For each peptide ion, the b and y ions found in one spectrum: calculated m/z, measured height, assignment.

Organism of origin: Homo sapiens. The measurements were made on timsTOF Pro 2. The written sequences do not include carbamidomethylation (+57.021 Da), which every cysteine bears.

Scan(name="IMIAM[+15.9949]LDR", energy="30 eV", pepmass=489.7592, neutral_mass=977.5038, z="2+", mz=[245.132, 403.230, 550.265, 621.302, 734.387, 865.427], int=[34, 49, 42, 34, 100, 38], ion=["b2", "y3", "y4", "y5", "y6", "y7"])

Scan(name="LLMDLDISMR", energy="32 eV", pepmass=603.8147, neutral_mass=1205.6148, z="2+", mz=[393.191, 473.243, 506.276, 586.327, 621.302, 701.354, 734.387, 849.413, 980.454, 1093.538], int=[43, 43, 25, 25, 55, 10, 47, 69, 100, 40], ion=["y3", "b4", "y4", "b5", "y5", "b6", "y6", "y7", "y8", "y9"])

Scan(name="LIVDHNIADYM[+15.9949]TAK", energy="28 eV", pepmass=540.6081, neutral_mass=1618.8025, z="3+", mz=[227.175, 319.198, 346.690, 466.233, 590.277, 629.296, 647.790, 651.313, 692.373, 697.324, 744.323, 753.867, 805.457, 815.360, 928.444, 991.521, 1042.487], int=[16, 24, 73, 16, 23, 14, 23, 13, 11, 100, 13, 40, 11, 28, 6, 7, 15], ion=["b2", "y3", "b6 2+", "y4", "y10 2+", "y5", "y11 2+", "b11 2+", "b6", "y12 2+", "y6", "y13 2+", "b7", "y7", "y8", "b9", "y9"])

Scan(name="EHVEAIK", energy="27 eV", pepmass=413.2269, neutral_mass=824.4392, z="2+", mz=[260.197, 267.109, 331.234, 366.177, 460.277, 495.220, 559.345, 566.257, 679.341, 696.404], int=[30, 67, 27, 67, 98, 51, 100, 85, 27, 20], ion=["y2", "b2", "y3", "b3", "y4", "b4", "y5", "b5", "b6", "y6"])

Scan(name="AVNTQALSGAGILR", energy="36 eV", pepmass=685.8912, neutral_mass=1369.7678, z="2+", mz=[285.156, 288.203, 386.203, 458.309, 514.262, 529.346, 585.299, 586.367, 673.399, 698.383, 785.415, 786.483, 842.437, 857.520, 913.474, 985.579, 1086.627, 1200.670], int=[23, 11, 23, 14, 13, 23, 11, 57, 100, 8, 2, 54, 3, 51, 5, 18, 9, 9], ion=["b3", "y2", "b4", "y4", "b5", "y5", "b6", "y6", "y7", "b7", "b8", "y8", "b9", "y9", "b10", "y10", "y11", "y12"])

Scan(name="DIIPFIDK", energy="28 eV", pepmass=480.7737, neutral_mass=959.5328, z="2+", mz=[229.118, 262.140, 342.202, 375.224, 522.292, 586.324, 619.345, 732.429], int=[31, 15, 47, 14, 57, 48, 100, 37], ion=["b2", "y2", "b3", "y3", "y4", "b5", "y5", "y6"])

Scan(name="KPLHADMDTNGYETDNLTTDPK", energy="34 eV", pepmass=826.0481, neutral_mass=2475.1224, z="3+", mz=[226.155, 244.166, 359.193, 454.718, 460.240, 502.748, 547.335, 561.288, 648.801, 662.362, 672.306, 674.372, 787.351, 788.415, 793.403, 903.442, 1004.490, 1009.477, 1059.476, 1133.532], int=[52, 24, 40, 42, 32, 48, 27, 49, 100, 12, 78, 25, 40, 44, 27, 50, 14, 27, 11, 30], ion=["b2", "y2", "y3", "b8 2+", "y4", "y9 2+", "b5", "y5", "y11 2+", "b6", "b12 2+", "y6", "b14 2+", "y7", "b7", "y8", "y9", "b9", "b19 2+", "y10"])

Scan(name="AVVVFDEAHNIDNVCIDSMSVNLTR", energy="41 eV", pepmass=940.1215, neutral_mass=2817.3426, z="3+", mz=[270.181, 276.167, 345.201, 369.250, 389.251, 503.294, 516.318, 568.292, 602.362, 631.345, 648.308, 655.822, 689.394, 697.842, 712.844, 762.378, 820.435, 831.425, 842.393, 898.935, 907.467, 956.449, 968.484, 994.470, 1022.494, 1135.578, 1152.023, 1195.611, 1225.557, 1295.608], int=[31, 40, 16, 71, 18, 41, 16, 100, 21, 15, 76, 40, 72, 72, 60, 40, 57, 18, 81, 54, 19, 66, 15, 16, 78, 76, 72, 15, 19, 15], ion=["b3", "y2", "y6 2+", "b4", "y3", "y4", "b5", "y10 2+", "y5", "b6", "y11 2+", "b12 2+", "y6", "y12 2+", "b13 2+", "b14 2+", "y7", "b8", "b15 2+", "b16 2+", "y8", "b17 2+", "b9", "y17 2+", "y9", "y10", "y20 2+", "b11", "y21 2+", "y11"])